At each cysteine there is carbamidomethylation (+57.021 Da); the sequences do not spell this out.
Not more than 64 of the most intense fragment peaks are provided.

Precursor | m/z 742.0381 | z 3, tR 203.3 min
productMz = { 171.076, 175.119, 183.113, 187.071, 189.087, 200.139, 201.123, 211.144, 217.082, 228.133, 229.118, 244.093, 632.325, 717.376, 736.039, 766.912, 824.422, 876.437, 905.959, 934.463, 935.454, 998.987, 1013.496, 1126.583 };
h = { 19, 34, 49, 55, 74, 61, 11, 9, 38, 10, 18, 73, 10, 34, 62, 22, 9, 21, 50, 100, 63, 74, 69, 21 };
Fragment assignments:
175.119: y1
183.113: int(TV-H2O)
187.071: int(GE)
200.139: a2
201.123: int(TV)
228.133: b2
229.118: int(VE)
632.325: y11^2
717.376: y13^2
736.039: prec-H2O^3
766.912: y14^2
824.422: y15^2
876.437: y8
905.959: y16^2
998.987: y18^2
1013.496: y9
1126.583: y10
Best match: QVGEYDVAVHLHSDVEATVR - 99%
Theoretical neutral mass: 2223.0920 Da; Error: +0.2 ppm; Order not fixed by the main ion series: Q1-V2, G3-E4, A8-V9, S13-V19

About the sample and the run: The biological material was derived from Pseudomonas putida KT2440. The proteins were cleaved with trypsin. Tandem mass spectra were obtained on LTQ Orbitrap XL.